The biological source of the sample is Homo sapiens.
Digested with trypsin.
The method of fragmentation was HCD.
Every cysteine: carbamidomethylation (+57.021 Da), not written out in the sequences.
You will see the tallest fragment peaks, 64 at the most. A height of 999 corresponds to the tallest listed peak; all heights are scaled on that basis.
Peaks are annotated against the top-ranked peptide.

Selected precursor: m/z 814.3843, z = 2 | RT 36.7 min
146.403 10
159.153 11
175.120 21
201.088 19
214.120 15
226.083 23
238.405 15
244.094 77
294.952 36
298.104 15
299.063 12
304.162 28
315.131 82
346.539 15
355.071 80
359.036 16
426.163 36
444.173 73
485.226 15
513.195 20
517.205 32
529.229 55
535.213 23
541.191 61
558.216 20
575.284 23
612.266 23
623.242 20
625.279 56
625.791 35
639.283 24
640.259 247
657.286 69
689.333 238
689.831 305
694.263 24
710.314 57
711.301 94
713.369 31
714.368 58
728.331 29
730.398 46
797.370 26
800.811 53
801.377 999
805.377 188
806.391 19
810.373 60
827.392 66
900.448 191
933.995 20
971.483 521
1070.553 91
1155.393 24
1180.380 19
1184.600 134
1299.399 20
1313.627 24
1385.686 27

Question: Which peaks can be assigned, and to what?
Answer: 175.12 y1 | 304.16 y2 | 575.28 y5 | 801.38 y7 | 900.45 y8 | 971.48 y9 | 1070.55 y10 | 1184.60 y11 | 1313.63 y12 | 244.09 b2 | 315.13 b3 | 444.17 b4 | 558.22 b5 | 657.29 b6 | 728.33 b7 | 827.39 b8 | 226.08 b2-H2O | 298.10 b3-NH3 | 426.16 b4-H2O | 541.19 b5-NH3 | 639.28 b6-H2O | 640.26 b6-NH3 | 710.31 b7-H2O | 711.30 b7-NH3 | 810.37 b8-NH3 | 805.38 p-H2O++ | 201.09 internal AE | 214.12 internal NV

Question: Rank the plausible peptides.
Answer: QDAENVAVPEAAEER
Confidence: 99%
Competing matches: nothing close

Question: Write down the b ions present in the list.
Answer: b2, b3, b4, b5, b6, b7 and b8.

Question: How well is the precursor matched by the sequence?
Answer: That is an error of +3.4 ppm, since the calculated m/z is 814.3815.

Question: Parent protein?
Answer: Eukaryotic translation initiation factor 3 subunit B (EIF3B, P55884), residues 2 to 16.

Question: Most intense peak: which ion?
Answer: m/z 801.377: y7, the last 7 residues (PEAAEER), charge 1+.